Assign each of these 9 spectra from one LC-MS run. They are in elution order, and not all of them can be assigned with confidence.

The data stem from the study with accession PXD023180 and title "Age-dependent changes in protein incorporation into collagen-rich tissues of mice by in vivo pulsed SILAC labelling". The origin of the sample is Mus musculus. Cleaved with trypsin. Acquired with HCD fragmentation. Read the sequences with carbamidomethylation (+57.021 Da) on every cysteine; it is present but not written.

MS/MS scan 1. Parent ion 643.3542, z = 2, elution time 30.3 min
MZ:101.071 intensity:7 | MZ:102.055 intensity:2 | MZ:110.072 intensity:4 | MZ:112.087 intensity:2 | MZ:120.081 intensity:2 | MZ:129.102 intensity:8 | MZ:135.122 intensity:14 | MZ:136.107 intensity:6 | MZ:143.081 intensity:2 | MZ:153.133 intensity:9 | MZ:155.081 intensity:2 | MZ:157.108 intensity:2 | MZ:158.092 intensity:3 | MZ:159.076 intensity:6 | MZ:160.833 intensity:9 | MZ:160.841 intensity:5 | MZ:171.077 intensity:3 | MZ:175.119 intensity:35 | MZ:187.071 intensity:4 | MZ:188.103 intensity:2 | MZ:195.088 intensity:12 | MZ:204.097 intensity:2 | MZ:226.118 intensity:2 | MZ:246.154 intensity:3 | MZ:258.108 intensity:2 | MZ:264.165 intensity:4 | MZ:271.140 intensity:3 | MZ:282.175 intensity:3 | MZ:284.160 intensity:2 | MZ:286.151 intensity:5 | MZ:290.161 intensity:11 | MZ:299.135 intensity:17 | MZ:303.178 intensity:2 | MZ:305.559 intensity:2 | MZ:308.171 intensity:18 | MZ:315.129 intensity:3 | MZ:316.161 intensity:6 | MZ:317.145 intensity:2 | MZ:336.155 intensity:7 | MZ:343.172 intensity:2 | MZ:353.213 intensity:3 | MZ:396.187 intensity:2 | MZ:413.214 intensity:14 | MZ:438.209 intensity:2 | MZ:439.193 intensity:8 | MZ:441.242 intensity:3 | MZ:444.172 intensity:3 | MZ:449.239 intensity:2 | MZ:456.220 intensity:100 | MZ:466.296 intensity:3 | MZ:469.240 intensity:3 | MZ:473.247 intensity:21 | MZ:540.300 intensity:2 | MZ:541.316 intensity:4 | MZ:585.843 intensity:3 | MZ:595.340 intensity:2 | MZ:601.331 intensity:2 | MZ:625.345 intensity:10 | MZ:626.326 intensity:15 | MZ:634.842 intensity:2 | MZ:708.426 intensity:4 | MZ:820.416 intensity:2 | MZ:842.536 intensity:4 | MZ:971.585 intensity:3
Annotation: 153.133 y_1, 282.175 y_2, 353.213 y_3, 466.296 y_4, 595.340 y_5, 708.426 y_6, 842.536 y_7, 971.585 y_8, 585.843 y_10^2, 187.071 b_2, 315.129 b_3, 444.172 b_4, 820.416 b_7, 135.122 y_1-18, 136.107 y_1-17, 264.165 y_2-18, 541.316 y_9-18^2, 159.076 a_2, 634.842 parent-17^2, 101.071 Q immonium, 102.055 E immonium
Best match: DAQEK[Label:13C(6)]LELAEK[Label:13C(6)], confident
Molecular formula: C42[13C]12H92N14O21
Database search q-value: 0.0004

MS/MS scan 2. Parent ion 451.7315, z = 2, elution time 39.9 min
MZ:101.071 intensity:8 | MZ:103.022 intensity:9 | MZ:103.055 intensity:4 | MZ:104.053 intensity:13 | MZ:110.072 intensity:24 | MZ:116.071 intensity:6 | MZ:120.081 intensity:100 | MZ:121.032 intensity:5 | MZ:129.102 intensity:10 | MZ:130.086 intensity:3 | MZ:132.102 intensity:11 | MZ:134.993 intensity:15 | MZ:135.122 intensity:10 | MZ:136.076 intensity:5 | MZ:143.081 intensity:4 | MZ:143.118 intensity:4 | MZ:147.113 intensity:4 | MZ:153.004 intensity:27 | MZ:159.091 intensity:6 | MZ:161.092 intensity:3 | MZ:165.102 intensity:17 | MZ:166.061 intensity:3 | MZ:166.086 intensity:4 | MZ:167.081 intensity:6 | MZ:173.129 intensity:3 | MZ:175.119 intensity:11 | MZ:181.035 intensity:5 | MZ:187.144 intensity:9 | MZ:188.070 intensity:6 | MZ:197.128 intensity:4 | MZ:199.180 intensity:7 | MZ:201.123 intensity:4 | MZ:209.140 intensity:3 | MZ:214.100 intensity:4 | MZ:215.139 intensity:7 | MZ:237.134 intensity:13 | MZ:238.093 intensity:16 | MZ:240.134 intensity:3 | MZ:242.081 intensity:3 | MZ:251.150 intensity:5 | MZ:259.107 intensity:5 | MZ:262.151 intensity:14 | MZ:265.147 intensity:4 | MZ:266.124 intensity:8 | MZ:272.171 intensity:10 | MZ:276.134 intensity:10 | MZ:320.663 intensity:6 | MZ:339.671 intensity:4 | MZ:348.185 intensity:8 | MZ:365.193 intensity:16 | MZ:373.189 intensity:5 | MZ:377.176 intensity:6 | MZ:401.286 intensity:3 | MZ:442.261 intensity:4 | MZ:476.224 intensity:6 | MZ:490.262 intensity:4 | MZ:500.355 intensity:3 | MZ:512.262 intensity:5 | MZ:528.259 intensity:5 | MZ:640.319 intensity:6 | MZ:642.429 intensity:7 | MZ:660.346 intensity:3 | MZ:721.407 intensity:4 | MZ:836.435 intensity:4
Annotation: 132.102 y_1, 528.259 y_4, 276.134 b_2, 512.262 b_4, 640.319 b_5, 320.663 b_5^2, 373.189 y_3-18, 259.107 b_2-17, 377.176 b_6-18^2, 365.193 QVH internal, 101.071 Q immonium, 104.053 M immonium, 110.072 H immonium, 120.081 F immonium
Best match: FQVHQML, tentative

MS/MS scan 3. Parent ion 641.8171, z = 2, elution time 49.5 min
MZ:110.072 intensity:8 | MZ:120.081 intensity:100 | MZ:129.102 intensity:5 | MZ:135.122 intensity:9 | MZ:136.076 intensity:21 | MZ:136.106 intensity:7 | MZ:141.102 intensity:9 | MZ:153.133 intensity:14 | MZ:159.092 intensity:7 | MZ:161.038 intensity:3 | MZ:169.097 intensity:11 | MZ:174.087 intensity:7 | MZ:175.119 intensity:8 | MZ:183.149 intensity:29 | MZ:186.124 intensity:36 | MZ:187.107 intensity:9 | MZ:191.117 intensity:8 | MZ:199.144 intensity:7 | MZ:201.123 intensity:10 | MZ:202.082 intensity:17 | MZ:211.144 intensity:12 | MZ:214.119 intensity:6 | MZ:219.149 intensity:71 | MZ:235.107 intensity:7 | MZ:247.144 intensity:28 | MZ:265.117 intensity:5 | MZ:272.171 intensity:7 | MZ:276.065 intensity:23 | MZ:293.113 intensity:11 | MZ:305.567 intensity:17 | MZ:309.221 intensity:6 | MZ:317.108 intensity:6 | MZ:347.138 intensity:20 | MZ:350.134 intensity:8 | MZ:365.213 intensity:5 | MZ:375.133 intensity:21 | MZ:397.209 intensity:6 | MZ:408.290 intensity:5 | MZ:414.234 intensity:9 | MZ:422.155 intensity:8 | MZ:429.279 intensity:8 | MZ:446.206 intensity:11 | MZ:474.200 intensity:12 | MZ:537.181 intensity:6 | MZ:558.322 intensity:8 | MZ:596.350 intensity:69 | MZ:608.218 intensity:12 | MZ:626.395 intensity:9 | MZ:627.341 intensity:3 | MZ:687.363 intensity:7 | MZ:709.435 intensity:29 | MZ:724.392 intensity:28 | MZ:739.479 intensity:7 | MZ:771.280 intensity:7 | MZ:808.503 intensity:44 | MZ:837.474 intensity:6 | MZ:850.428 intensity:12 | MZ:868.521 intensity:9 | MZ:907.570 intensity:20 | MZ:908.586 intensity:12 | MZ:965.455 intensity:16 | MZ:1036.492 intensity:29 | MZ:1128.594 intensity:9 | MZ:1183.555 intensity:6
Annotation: 153.133 y_1, 429.279 y_3, 558.322 y_4, 687.363 y_5, 850.428 y_6, 965.455 y_7, 1036.492 y_8, 1183.555 y_9, 247.144 b_2, 135.122 y_1-18, 136.106 y_1-17, 219.149 a_2, 350.134 ADY internal, 422.155 YEE internal, 537.181 DYEE internal, 120.081 F immonium, 136.076 Y immonium
Best match: VFADYEEYIK[Label:13C(6)], confident
Molecular formula: C55[13C]6H85N11O19
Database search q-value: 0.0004

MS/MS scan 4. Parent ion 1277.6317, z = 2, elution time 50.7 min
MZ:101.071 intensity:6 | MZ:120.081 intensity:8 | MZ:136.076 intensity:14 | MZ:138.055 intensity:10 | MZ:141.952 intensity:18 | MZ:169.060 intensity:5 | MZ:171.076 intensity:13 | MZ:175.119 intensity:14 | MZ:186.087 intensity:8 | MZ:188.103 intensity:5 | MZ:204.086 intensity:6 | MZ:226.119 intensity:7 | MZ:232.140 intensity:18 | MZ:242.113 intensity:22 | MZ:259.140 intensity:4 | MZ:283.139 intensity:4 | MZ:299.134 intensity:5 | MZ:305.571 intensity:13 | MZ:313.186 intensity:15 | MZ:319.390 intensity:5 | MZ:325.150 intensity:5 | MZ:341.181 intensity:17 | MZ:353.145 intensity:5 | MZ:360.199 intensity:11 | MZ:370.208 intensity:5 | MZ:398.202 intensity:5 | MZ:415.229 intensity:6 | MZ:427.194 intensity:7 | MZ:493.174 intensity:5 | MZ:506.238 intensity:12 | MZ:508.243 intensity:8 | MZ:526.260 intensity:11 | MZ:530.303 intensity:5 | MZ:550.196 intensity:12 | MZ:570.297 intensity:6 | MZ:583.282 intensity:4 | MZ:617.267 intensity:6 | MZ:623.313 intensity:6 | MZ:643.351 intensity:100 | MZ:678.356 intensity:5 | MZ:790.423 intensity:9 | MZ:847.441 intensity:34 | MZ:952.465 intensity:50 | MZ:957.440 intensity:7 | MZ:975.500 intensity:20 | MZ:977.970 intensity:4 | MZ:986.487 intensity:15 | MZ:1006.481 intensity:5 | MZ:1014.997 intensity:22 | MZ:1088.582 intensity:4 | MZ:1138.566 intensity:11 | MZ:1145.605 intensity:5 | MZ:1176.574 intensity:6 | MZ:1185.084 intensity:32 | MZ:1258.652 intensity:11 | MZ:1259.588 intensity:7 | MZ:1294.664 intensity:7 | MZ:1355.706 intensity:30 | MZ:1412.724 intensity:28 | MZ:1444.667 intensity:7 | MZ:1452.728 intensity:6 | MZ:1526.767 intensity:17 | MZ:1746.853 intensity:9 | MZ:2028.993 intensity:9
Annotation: 175.119 y_1, 232.140 y_2, 360.199 y_3, 530.303 y_5, 643.351 y_6, 790.423 y_7, 847.441 y_8, 975.500 y_9, 1088.582 y_10, 1145.605 y_11, 1258.652 y_12, 1355.706 y_13, 678.356 y_13^2, 1412.724 y_14, 1526.767 y_15, 1746.853 y_17, 986.487 y_19^2, 2028.993 y_20, 1014.997 y_20^2, 1185.084 y_24^2, 186.087 b_2, 299.134 b_3, 427.194 b_5, 526.260 b_6, 583.282 b_7, 977.970 y_19-17^2, 1006.481 y_20-17^2, 1176.574 y_24-17^2, 169.060 b_2-17, 171.076 P[Oxidation]G internal, 226.119 PQ internal, 242.113 QP[Oxidation] internal, 283.139 GPQ internal, 325.150 GPP[Oxidation]G internal, 341.181 P[Oxidation]GAV internal, 398.202 P[Oxidation]GAVG internal, 617.267 PQGYNG internal, 101.071 Q immonium, 120.081 F immonium, 136.076 Y immonium
Best match: GQP[Oxidation]GAVGPQGYNGPP[Oxidation]GLQGFP[Oxidation]GLQGR, leaning

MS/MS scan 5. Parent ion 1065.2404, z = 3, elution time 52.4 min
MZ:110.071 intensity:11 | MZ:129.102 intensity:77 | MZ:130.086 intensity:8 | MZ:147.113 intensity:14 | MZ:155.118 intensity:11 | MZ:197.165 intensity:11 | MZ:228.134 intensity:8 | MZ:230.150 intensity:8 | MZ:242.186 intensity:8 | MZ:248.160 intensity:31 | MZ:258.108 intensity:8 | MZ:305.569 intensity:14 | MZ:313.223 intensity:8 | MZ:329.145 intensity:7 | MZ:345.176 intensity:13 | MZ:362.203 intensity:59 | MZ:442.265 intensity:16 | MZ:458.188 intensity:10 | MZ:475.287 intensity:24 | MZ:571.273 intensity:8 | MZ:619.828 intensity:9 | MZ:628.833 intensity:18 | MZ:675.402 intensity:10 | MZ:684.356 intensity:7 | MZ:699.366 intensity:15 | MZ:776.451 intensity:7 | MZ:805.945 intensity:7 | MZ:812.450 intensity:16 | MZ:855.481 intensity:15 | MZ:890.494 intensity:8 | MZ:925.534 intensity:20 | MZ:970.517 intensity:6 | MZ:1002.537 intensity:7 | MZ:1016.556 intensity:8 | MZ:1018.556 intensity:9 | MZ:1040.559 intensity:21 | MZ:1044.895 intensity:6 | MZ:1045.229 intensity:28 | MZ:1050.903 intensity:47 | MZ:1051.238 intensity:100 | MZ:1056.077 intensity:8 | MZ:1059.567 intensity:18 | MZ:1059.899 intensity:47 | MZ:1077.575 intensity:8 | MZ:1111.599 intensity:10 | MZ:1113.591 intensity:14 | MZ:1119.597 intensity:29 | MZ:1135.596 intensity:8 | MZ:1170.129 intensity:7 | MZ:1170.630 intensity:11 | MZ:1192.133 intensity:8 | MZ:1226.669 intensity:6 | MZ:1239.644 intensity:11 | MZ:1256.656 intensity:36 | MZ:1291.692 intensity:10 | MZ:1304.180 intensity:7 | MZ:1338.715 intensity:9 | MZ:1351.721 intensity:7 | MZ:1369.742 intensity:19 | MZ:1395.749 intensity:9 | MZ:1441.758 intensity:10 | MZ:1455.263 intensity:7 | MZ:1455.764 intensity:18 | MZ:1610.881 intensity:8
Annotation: 147.113 y_1, 248.160 y_2, 362.203 y_3, 475.287 y_4, 675.402 y_6, 776.451 y_7, 890.494 y_8, 1018.556 y_9, 1119.597 y_10, 1256.656 y_11, 628.833 y_11^2, 1369.742 y_12, 1610.881 y_14, 805.945 y_14^2, 855.481 y_15^2, 1077.575 y_19^2, 242.186 b_2, 313.223 b_3, 442.265 b_4, 699.366 b_6, 812.450 b_7, 925.534 b_8, 1040.559 b_9, 1111.599 b_10, 129.102 y_1-18, 130.086 y_1-17, 230.150 y_2-18, 345.176 y_3-17, 619.828 y_11-18^2, 1351.721 y_12-18, 1304.180 y_23-17^2, 1059.567 parent-17^3, 228.134 VQ internal, 258.108 EQ internal, 329.145 AEQ internal, 458.188 AEQE internal, 110.071 H immonium, 1059.899 parent-17^3 13C
Best match: KIAEQELLDASER[Deamidated]VQLLHTQNTSLINTK, fairly confident
Molecular formula: C137H233N39O48
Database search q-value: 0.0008

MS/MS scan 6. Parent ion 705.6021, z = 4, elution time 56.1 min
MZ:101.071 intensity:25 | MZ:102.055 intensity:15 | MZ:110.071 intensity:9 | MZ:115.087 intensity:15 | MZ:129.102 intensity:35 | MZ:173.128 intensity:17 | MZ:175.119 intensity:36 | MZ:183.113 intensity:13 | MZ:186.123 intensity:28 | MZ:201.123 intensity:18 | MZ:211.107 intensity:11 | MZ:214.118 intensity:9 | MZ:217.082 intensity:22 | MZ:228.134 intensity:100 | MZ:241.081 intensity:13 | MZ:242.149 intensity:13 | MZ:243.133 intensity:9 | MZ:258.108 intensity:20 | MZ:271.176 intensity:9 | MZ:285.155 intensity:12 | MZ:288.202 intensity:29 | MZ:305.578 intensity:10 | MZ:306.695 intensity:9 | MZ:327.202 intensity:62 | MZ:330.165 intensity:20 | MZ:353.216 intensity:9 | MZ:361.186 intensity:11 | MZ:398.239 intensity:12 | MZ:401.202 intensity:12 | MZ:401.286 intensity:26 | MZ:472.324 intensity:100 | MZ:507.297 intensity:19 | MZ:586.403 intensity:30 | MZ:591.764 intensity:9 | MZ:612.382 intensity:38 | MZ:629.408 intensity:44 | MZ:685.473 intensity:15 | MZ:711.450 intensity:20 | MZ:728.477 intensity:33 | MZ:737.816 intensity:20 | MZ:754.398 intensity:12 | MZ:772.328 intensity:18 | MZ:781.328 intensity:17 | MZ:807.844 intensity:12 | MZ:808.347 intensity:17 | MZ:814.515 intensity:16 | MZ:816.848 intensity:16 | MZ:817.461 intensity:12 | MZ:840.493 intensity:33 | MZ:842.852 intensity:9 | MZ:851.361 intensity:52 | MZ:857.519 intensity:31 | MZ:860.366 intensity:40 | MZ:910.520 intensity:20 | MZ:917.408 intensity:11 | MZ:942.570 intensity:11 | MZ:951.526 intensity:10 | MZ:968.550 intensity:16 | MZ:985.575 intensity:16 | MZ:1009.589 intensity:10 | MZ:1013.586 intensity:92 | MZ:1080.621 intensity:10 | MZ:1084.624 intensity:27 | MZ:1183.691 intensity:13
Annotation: 175.119 y_1, 288.202 y_2, 401.286 y_3, 472.324 y_4, 985.575 y_8, 186.123 b_2, 591.764 b_10^2, 737.816 b_12^2, 781.328 b_13^2, 816.848 b_14^2, 860.366 b_15^2, 271.176 y_2-17, 968.550 y_8-17, 772.328 b_13-18^2, 807.844 b_14-18^2, 851.361 b_15-18^2, 330.165 SLQ[Deamidated] internal, 401.202 ASLQ[Deamidated] internal, 101.071 Q immonium, 102.055 E immonium, 110.071 H immonium, 808.347 b_14-18^2 13C
Best match: GKEEMLNQHDYESASLQ[Deamidated]EVRALLR as its M+2 isotope, fairly confident
Molecular formula: C119H193N35O42S

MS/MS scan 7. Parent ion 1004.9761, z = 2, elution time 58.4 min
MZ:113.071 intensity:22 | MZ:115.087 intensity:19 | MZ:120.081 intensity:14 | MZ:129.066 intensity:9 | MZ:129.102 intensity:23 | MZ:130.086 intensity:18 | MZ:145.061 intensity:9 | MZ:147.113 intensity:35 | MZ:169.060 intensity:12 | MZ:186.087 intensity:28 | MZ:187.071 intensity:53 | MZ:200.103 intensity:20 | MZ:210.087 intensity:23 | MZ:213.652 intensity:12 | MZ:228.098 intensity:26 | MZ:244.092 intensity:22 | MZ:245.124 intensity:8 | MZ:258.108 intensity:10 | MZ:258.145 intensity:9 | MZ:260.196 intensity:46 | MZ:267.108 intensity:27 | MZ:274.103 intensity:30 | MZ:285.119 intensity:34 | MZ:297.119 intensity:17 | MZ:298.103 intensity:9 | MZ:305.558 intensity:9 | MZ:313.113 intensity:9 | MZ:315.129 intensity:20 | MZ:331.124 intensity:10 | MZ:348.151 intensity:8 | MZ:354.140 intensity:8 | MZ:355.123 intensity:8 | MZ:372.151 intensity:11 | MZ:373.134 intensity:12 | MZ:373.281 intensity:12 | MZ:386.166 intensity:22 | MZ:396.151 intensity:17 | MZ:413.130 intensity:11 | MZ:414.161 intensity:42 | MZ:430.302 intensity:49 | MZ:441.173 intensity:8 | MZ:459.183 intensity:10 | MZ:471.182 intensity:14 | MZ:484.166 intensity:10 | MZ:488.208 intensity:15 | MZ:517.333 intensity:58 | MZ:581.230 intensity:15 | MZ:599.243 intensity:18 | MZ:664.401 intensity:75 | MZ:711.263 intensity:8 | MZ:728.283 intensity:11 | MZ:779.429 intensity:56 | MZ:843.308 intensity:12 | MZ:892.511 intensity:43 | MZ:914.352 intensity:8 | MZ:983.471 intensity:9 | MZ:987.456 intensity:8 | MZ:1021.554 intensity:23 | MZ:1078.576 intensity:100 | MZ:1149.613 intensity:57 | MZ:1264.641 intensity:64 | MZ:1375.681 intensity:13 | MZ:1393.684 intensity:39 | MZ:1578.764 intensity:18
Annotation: 147.113 y_1, 260.196 y_2, 373.281 y_3, 430.302 y_4, 517.333 y_5, 664.401 y_6, 779.429 y_7, 892.511 y_8, 1021.554 y_9, 1078.576 y_10, 1149.613 y_11, 1264.641 y_12, 1393.684 y_13, 1578.764 y_15, 245.124 b_2, 488.208 b_5, 129.102 y_1-18, 130.086 y_1-17, 1375.681 y_13-18, 228.098 b_2-17, 285.119 b_3-17, 414.161 b_4-17, 471.182 b_5-17, 599.243 b_6-17, 728.283 b_7-17, 843.308 b_8-17, 914.352 b_9-17, 129.066 AG internal, 145.061 SG internal, 169.060 GE-18 internal, 186.087 GQ internal, 187.071 GE internal, 244.092 GEG internal, 258.108 QE internal, 258.145 SGL internal, 274.103 SGE internal, 297.119 EGQ-18 internal, 315.129 EGQ internal, 331.124 SGEG internal, 355.123 QED-18 internal, 372.151 GEGQ internal, 373.134 QED internal, 120.081 F immonium
Best match: R[Deamidated]SGEGQEDAGELDFSGLLK, fairly confident
Molecular formula: C84H133N23O34
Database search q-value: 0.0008

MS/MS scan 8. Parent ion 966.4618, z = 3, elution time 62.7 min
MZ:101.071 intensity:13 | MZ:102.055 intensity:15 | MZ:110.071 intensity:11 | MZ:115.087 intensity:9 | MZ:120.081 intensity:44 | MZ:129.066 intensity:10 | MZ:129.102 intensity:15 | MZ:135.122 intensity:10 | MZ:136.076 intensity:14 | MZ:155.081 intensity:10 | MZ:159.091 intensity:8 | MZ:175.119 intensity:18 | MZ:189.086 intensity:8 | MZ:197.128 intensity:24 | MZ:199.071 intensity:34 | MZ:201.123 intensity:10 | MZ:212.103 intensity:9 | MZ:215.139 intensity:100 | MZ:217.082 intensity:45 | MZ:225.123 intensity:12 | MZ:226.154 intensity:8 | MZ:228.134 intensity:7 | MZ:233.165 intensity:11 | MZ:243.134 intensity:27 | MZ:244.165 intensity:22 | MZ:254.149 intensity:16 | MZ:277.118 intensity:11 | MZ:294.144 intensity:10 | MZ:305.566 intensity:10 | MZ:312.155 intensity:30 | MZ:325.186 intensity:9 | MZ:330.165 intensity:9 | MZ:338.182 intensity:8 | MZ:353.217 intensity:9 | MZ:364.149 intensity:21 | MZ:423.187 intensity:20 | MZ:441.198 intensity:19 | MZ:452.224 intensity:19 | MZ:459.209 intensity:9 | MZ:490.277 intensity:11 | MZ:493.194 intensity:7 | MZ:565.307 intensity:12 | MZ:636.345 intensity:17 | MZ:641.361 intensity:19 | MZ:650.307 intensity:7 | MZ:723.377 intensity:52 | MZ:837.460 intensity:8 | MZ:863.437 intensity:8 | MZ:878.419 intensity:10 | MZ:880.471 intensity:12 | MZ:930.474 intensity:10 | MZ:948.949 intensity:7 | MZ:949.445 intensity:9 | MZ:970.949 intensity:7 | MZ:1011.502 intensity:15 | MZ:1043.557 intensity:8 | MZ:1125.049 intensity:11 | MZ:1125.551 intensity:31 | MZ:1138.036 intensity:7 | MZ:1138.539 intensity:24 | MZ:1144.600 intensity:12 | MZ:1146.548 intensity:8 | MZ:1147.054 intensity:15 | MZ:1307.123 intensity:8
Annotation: 175.119 y_1, 338.182 y_2, 452.224 y_3, 565.307 y_4, 636.345 y_5, 723.377 y_6, 1011.502 y_8, 1146.548 y_19^2, 243.134 b_2, 330.165 b_3, 459.209 b_4, 863.437 y_7-17, 1138.036 y_19-17^2, 225.123 b_2-18, 312.155 b_3-18, 441.198 b_4-18, 102.055 a_1, 215.139 a_2, 155.081 PG internal, 189.086 SE-28 internal, 199.071 SE-18 internal, 201.123 IS internal, 217.082 SE internal, 228.134 LN internal, 254.149 PGV internal, 277.118 EF internal, 353.217 PGVV internal, 364.149 SEF internal, 490.277 PGVVH internal, 650.307 PGVVHC internal, 101.071 Q immonium, 110.071 H immonium, 120.081 F immonium, 136.076 Y immonium, 1147.054 y_19^2 13C
Best match: EISEFPGVVHCLDFQQMR[Deamidated]SALNYR, fairly confident
Molecular formula: C127H193N35O39S2
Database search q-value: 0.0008

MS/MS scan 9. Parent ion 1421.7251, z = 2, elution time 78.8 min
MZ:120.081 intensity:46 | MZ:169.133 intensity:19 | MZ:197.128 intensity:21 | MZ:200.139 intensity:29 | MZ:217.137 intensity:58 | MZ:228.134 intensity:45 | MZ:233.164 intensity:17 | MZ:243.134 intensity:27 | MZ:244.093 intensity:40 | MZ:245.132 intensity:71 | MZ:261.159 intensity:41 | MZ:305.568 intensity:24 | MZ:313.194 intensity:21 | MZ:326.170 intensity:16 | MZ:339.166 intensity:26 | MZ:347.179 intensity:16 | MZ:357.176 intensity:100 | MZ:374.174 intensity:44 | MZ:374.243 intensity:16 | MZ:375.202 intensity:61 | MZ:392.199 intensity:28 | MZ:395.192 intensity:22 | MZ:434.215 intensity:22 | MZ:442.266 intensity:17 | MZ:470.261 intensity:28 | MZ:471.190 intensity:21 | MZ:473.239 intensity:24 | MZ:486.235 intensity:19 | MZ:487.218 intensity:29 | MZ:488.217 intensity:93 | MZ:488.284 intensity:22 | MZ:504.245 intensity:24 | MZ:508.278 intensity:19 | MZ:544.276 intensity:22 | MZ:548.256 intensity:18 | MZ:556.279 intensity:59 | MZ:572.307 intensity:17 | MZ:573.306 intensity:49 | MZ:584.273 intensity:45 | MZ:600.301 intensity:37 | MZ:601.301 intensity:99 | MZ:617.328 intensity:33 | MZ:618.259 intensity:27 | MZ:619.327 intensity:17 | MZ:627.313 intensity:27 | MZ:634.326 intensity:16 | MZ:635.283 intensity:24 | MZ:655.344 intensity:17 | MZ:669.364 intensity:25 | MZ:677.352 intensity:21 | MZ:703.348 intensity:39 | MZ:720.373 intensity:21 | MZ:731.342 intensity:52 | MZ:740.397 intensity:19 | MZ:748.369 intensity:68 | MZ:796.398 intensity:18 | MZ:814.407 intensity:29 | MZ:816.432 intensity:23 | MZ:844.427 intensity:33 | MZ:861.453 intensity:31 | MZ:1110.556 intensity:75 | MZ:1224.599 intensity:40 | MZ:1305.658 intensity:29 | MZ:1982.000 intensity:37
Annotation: 677.352 y_6, 814.407 y_7, 1110.556 y_10, 1224.599 y_11, 1982.000 y_18, 245.132 b_2, 374.174 b_3, 488.217 b_4, 601.301 b_5, 748.369 b_6, 861.453 b_7, 796.398 y_7-18, 471.190 b_4-17, 584.273 b_5-17, 731.342 b_6-17, 844.427 b_7-17, 217.137 a_2, 573.306 a_5, 720.373 a_6, 169.133 PV-28 internal, 197.128 PV internal, 200.139 NI-28 internal, 228.134 NI internal, 233.164 IF-28 internal, 243.134 LE internal, 244.093 EN internal, 261.159 IF internal, 326.170 PDL internal, 339.166 LEN-18 internal, 357.176 LEN internal, 374.243 IFL internal, 375.202 NIF internal, 434.215 PQAH internal, 470.261 LENI internal, 473.239 PVFE internal, 488.284 NIFL internal, 504.245 ENIF internal, 544.276 PVFEA internal, 120.081 F immonium
Best match: MLENIFLPVFEATINPQAHPDLSVF, fairly confident
Molecular formula: C133H200N30O37S
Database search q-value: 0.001
Termini: one end was not made by the enzyme